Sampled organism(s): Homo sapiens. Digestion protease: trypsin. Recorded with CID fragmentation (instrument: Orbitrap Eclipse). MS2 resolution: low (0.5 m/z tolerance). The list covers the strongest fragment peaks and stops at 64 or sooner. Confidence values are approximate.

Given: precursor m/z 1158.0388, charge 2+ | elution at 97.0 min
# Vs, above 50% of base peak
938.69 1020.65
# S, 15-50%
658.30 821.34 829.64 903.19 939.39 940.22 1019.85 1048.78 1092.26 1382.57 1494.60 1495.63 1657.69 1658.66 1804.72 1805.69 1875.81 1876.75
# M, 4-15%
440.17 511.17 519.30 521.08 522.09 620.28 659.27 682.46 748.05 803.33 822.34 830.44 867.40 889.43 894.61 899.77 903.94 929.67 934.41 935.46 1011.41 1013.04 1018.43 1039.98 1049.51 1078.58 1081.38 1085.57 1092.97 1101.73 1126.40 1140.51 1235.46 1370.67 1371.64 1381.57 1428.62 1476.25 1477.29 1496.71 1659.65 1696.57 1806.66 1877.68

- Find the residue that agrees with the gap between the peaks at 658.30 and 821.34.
  They sit 163.04 apart, and that matches tyrosine (Y) (residue mass 163.06).

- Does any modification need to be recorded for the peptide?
  Yes. On the peptide: a TMTpro tag on the N-terminus.

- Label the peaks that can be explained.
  [(440.17, "y4"), (511.17, "y5"), (658.30, "y6"), (821.34, "y7"), (934.41, "y8"), (1081.38, "y9"), (519.30, "b2"), (620.28, "b3"), (889.43, "b6"), (1018.43, "b7"), (1381.57, "b10"), (1494.60, "b11"), (1657.69, "b12"), (1804.72, "b13"), (1875.81, "b14"), (803.33, "y7-H2O"), (822.34, "y7 iso1"), (1658.66, "b12 iso1")]

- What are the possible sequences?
  - [TMTpro]-DVTGPDEESFLYFAYGSN - 99%

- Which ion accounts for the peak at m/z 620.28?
  Identity of m/z 620.28: b3 - the first 3 residues (DVT), charge 1+.

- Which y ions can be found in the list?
  y4, y5, y6, y7, y8 and y9.